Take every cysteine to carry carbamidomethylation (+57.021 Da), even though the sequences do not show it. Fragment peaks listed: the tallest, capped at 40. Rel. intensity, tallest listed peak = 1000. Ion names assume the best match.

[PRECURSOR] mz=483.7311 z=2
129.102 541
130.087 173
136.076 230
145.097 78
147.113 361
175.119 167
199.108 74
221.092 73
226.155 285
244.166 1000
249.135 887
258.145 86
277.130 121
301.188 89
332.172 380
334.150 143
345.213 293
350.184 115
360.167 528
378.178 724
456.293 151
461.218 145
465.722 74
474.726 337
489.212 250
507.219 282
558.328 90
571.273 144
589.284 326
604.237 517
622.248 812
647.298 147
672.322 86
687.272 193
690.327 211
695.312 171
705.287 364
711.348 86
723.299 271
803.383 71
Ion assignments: 147.113 -> y1 +K | 244.166 -> y2 +P | 672.322 -> y6 | 507.219 -> b4 | 723.299 -> b6 +TD | 129.102 -> y1-H2O | 130.087 -> y1-NH3 | 226.155 -> y2-H2O | 489.212 -> b4-H2O | 705.287 -> b6-H2O | 474.726 -> prec-H2O²⁺
Proposed peptide: FFPDTDPK [95%]
Modifications: none
Precursor error: -1.9 ppm
Explained intensity: 36%
Backbone bonds with an ion: 4 of 7
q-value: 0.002
Taxon: Homo sapiens
Precursor neutral mass: 965.448 Da
Residues whose order the peaks leave open: P3-D4, T5-D6

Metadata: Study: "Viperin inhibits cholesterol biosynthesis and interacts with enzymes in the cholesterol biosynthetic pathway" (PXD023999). In terms of species, the sample is from Homo sapiens. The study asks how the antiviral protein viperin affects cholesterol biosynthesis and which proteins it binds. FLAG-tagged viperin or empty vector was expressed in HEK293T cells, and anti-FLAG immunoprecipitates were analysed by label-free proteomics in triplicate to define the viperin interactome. Conditions of this sample: strain: HEK293T; material: cells; genotype: 3x-FLAG-viperin overexpression; treatment: anti-FLAG pull-down; extract: anti-FLAG immunoprecipitation. Enzyme used for proteolysis: trypsin. The instrument in this experiment was Orbitrap Fusion; ions were fragmented by HCD.